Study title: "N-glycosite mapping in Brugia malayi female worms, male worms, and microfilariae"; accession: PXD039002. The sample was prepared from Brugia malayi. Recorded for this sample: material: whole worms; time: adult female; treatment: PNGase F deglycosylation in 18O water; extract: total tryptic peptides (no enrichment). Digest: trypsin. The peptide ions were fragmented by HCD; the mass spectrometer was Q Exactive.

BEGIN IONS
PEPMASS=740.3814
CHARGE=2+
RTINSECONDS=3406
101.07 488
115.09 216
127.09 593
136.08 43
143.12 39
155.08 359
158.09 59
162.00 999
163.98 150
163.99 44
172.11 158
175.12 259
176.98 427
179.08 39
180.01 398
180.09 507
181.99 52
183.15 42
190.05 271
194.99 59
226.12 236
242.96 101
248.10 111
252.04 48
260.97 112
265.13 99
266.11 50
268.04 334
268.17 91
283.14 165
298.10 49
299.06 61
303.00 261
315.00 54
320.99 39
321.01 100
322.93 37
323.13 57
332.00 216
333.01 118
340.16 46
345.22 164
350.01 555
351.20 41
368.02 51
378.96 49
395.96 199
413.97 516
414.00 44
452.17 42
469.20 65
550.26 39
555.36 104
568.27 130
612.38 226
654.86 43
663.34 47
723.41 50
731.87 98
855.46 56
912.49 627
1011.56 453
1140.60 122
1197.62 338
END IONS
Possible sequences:
1. GPQGEVGDQGPLGLR (almost certain, 99%)
Calculated monoisotopic mass: 1478.7478 Da
Intensity explained: 41%
Backbone bonds with an ion: 10 of 14
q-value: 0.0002
Protein match: Bm10491 (Bm10491, A0A0J9YC92)
Residues: 81-95
Precursor neutral mass: 1478.748 Da
Order not shown by the fragments: G1-P2, D8-Q9, P11-L12, G13-L14
Labelled peaks:
175.12 → y1
345.22 → y3
555.36 → y5
612.38 → y6
855.46 → y8
912.49 → y9
1011.56 → y10
1140.60 → y11
1197.62 → y12
663.34 → y13++
155.08 → b2
283.14 → b3
340.16 → b4
469.20 → b5
568.27 → b6
158.09 → y1-NH3
723.41 → y7-NH3
265.13 → b3-H2O
266.11 → b3-NH3
323.13 → b4-NH3
452.17 → b5-NH3
550.26 → b6-H2O
127.09 → a2
731.87 → prec-NH3++
268.17 → internal-GPL
101.07 → imm Q